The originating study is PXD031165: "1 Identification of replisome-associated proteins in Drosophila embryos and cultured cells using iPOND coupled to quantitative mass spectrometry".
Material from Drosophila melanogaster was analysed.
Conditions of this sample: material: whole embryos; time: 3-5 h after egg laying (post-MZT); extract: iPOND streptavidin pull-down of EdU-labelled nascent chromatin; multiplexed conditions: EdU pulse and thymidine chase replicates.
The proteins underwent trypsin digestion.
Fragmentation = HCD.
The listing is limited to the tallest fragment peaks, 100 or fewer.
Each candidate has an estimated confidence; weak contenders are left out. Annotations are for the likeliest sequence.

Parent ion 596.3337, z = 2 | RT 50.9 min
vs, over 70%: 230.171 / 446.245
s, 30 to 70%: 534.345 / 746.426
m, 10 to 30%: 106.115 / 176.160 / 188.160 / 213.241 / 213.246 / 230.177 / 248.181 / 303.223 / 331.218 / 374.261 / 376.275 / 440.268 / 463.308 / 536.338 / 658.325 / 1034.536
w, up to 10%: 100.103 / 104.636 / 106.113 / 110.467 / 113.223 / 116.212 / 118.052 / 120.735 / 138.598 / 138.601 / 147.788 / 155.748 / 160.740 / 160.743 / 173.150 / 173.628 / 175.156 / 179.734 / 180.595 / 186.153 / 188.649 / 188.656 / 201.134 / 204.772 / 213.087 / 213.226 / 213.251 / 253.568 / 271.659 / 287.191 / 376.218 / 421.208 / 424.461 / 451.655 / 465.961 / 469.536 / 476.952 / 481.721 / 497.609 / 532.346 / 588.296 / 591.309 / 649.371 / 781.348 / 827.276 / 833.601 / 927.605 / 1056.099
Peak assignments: 230.171 tag ion, 446.245 b2, 746.426 y5, 534.345 y3, 658.325 b4, 376.275 y1, 463.308 y2, 331.218 b1, 303.223 a1, 649.371 y4
Possible identities: {"(+229.16)-TDPDASK(+229.16)": "very strong"}
Mods: a TMT 6/10/11-plex tag on the N-terminus and a TMT 6/10/11-plex tag on K7
Elemental formula: C45[13C]8H88N10[15N]2O18
Precursor mass error: -1.7 ppm
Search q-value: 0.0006
Protein match: Probable DNA mismatch repair protein Msh6 (Msh6, Q9VUM0)
Location: 38-44
Neutral mass: 1190.653 Da